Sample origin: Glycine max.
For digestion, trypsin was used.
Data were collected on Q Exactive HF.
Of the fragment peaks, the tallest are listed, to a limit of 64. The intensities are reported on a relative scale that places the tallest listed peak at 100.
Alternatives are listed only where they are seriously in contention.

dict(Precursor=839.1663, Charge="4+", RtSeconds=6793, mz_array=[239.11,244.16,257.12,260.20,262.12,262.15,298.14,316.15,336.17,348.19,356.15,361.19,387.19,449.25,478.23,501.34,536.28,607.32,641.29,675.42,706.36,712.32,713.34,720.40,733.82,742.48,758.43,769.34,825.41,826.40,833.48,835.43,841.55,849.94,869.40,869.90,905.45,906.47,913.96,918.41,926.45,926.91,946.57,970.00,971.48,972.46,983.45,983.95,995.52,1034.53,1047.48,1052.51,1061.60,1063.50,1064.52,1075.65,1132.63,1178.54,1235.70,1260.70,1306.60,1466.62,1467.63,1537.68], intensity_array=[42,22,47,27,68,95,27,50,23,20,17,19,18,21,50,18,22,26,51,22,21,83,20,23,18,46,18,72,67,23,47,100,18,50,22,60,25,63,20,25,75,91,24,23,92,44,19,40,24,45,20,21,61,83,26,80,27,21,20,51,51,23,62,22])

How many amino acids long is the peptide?
The peptide is 31 residues long.

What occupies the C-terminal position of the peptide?
Arginine, R.

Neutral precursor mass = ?
3352.636 Da, i.e. (m/z − 1.00728) × 4.

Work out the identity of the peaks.
262.15 is y2 | 478.23 is y4 | 641.29 is y5 | 712.32 is y6 | 825.41 is y7 | 926.45 is y8 | 1063.50 is y9 | 1178.54 is y10 | 1306.60 is y12 | 1466.62 is y13 | 733.82 is y13++ | 1537.68 is y14 | 769.34 is y14++ | 869.40 is y16++ | 926.91 is y17++ | 983.45 is y18++ | 1047.48 is y19++ | 675.42 is b6 | 833.48 is b8 | 946.57 is b9 | 1061.60 is b10 | 1132.63 is b11 | 1260.70 is b12 | 918.41 is y17-NH3++ | 239.11 is int(TH) | 257.12 is int(QQ) | 298.14 is int(IDS-H2O) | 316.15 is int(IDS) | 336.17 is int(PTH) | 348.19 is int(LAY) | 387.19 is int(SALD) | 449.25 is int(LPTH) | 536.28 is int(PTHLS) | 607.32 is int(PTHLSA) | 983.95 is y18++ M+1

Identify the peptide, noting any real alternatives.
LLPTHLSALDAQQIDSIAC(+57.02)GADHTLAYSESR
ID confidence: 99%

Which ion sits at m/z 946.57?
mz=946.57; ion=b9; description=the first 9 residues (LLPTHLSAL), charge 1+

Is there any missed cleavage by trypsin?
The peptide contains none.

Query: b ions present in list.
b6, b8, b9, b10, b11 and b12.

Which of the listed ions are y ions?
y2, y4, y5, y6, y7, y8, y9, y10, y12, y13, y14, y16, y17, y18 and y19.